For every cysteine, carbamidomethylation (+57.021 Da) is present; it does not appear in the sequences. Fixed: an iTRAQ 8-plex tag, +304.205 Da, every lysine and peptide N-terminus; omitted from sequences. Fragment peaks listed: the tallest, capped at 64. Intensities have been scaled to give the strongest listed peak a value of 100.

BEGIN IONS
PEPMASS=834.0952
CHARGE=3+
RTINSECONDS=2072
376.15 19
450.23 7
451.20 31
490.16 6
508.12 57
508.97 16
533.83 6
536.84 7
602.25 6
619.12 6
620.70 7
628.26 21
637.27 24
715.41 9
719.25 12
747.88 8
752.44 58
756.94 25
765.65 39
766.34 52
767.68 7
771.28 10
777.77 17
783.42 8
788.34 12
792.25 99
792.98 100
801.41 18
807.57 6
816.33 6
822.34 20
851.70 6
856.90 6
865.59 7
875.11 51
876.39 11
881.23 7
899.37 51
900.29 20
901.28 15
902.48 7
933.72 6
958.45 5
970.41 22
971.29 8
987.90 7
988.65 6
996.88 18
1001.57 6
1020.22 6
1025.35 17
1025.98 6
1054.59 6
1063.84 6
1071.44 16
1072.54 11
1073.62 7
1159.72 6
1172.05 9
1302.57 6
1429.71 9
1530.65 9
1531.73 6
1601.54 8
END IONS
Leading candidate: APEGELGDS(+27.99)LQTAFDEGK (high)
PTMs: formylation on S9 | Elemental formula: C94[13C]14H170N26[15N]2O39 | Calculated monoisotopic mass: 2499.2590 Da | Precursor error: +1.9 ppm | Matched intensity: 63% | Bond coverage: 11 of 17 | Protein: Eukaryotic translation initiation factor 5A-1 (HYP2, P23301) | Location: 115-132 | Species: Saccharomyces cerevisiae | Observed mass: 2499.264 Da
Ions assigned:
m/z 451.20: y_1
m/z 508.12: y_2
m/z 637.27: y_3
m/z 752.44: y_4
m/z 899.37: y_5
m/z 450.23: y_5 2+
m/z 970.41: y_6
m/z 1071.44: y_7
m/z 856.90: y_13 2+
m/z 376.15: b_1
m/z 602.25: b_3
m/z 788.34: b_5
m/z 958.45: b_7
m/z 1429.71: b_11
m/z 715.41: b_11 2+
m/z 1530.65: b_12
m/z 766.34: b_12 2+
m/z 801.41: b_13 2+
m/z 875.11: b_14 2+
m/z 996.88: b_16 2+
m/z 1025.35: b_17 2+
m/z 490.16: y_2-H2O
m/z 756.94: b_12-H2O 2+
m/z 792.25: b_13-H2O 2+
m/z 987.90: b_16-H2O 2+
m/z 508.97: y_2 isotope
m/z 900.29: y_5 isotope
m/z 971.29: y_6 isotope
m/z 1072.54: y_7 isotope
m/z 1531.73: b_12 isotope

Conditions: The specimen is from Saccharomyces cerevisiae. Enzymatic digestion was performed using trypsin. The spectra were recorded with CID fragmentation. The fragment scans are low resolution (about ±0.5 m/z).